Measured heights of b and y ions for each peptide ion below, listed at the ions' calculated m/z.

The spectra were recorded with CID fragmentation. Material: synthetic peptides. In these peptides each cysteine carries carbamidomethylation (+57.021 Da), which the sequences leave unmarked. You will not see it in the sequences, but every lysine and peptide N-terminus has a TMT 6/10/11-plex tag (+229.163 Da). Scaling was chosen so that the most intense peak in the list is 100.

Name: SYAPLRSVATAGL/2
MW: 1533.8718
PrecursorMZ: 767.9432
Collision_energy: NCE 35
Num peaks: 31
317.202 15 b1
361.208 2 y4
432.245 3 y5
444.269 3 y9^2
459.274 15 b6^2
480.266 35 b2
492.795 2 y10^2
502.790 8 b7^2
528.314 1 y11^2
531.314 2 y6
551.303 58 b3
552.324 22 b8^2
587.843 19 b9^2
609.846 7 y12^2
618.346 4 y7
638.367 53 b10^2
648.355 4 b4
673.885 100 b11^2
702.396 87 b12^2
761.440 1 b5
774.447 3 y8
887.531 4 y9
917.541 6 b6
984.584 65 y10
1004.573 2 b7
1055.621 28 y11
1103.641 7 b8
1174.678 13 b9
1218.684 28 y12
1275.726 7 b10
1346.763 2 b11

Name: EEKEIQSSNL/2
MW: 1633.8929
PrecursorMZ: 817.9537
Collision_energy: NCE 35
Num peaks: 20
359.213 5 b1
420.209 1 y4
488.255 9 b2
544.324 11 b5^2
548.267 2 y5
574.330 2 y8^2
608.353 39 b6^2
651.869 22 b7^2
661.352 3 y6
695.385 12 b8^2
752.406 100 b9^2
790.394 4 y7
845.513 3 b3
974.556 6 b4
1087.640 9 b5
1147.652 6 y8
1215.698 5 b6
1276.695 3 y9
1302.731 1 b7
1389.763 1 b8

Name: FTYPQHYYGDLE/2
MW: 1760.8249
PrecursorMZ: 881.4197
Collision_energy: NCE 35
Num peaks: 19
377.239 2 b1
478.286 3 b2
502.264 20 b6^2
583.795 27 b7^2
596.256 5 y5
641.350 14 b3
642.780 3 y10^2
665.327 21 b8^2
693.838 6 b9^2
751.351 100 b10^2
759.320 6 y6
807.893 26 b11^2
866.461 17 b5
896.378 5 y7
1003.520 18 b6
1121.490 9 y9
1166.583 16 b7
1284.553 1 y10
1385.601 1 y11